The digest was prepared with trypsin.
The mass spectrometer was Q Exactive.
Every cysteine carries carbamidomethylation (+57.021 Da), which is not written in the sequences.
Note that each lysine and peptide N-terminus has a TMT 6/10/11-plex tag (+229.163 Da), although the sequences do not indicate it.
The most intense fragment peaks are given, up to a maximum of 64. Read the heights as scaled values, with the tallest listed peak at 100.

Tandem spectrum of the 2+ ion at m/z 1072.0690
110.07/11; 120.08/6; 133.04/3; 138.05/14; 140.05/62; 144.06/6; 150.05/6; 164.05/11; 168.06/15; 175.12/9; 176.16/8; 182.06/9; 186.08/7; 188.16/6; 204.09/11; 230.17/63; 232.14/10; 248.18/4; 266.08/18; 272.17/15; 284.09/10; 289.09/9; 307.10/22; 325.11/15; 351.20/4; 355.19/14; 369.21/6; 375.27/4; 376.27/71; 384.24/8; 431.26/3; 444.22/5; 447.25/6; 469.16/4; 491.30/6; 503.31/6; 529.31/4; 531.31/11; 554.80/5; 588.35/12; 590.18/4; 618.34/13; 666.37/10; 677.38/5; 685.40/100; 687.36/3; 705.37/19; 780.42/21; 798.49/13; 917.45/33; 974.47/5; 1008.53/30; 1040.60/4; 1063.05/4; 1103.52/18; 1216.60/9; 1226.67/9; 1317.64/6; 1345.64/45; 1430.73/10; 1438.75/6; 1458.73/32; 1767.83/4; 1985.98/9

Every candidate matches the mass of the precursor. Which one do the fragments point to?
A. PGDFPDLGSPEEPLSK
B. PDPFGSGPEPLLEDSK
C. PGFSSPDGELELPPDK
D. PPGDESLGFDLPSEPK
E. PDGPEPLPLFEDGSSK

Option C.

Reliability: 0.99
Labelled peaks: 120.08 (immonium F), 230.17 (tag ion), 376.27 (y1), 384.24 (b2), 491.30 (y2), 503.31 (a3), 531.31 (b3), 588.35 (y3), 618.34 (b4), 677.38 (a5), 685.40 (y4), 687.36 (b5-H2O), 705.37 (b5), 798.49 (y5), 917.45 (b7), 974.47 (b8), 1063.05 (precursor-H2O^2), 1103.52 (b9), 1216.60 (b10), 1226.67 (y9), 1317.64 (a11), 1345.64 (b11), 1430.73 (a12), 1438.75 (y11), 1458.73 (b12)